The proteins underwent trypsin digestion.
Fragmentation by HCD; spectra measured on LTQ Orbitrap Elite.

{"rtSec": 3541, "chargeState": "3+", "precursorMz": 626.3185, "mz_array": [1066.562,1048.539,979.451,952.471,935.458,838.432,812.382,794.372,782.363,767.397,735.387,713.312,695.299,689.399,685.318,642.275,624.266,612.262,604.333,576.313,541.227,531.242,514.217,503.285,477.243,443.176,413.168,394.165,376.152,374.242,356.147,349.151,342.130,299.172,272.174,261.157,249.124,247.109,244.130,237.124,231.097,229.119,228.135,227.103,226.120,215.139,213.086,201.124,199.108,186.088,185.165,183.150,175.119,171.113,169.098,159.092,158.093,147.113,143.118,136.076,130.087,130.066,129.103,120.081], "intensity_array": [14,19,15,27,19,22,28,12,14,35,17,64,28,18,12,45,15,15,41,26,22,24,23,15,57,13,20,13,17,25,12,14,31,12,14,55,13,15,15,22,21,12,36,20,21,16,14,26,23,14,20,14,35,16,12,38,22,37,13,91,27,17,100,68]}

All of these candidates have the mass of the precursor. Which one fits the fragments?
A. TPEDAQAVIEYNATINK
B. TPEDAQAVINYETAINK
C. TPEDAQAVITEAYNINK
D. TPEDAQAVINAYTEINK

(D)

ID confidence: 0.99
Explained peaks:
- 129.103: y1-H2O
- 130.087: y1-NH3
- 136.076: imm. Y
- 147.113: y1
- 158.093: int(NA-CO)
- 171.113: a2
- 186.088: int(NA)
- 199.108: b2
- 213.086: int(TE-H2O)
- 227.103: int(PE)
- 228.135: int(IN)
- 231.097: int(TE)
- 244.130: y2-NH3
- 261.157: y2
- 299.172: int(QAV)
- 342.130: int(PED)
- 349.151: int(NAY)
- 374.242: y3
- 376.152: int(YTE-H2O)
- 394.165: int(YTE)
- 413.168: int(PEDA)
- 443.176: b4
- 503.285: y4
- 514.217: b5
- 541.227: int(PEDAQ)
- 604.333: y5
- 612.262: int(PEDAQA)
- 624.266: b6-H2O
- 642.275: b6
- 685.318: a7
- 695.299: b7-H2O
- 713.312: b7
- 767.397: y6
- 794.372: b8-H2O
- 812.382: b8
- 838.432: y7
- 935.458: y8-NH3
- 952.471: y8
- 1048.539: y9-NH3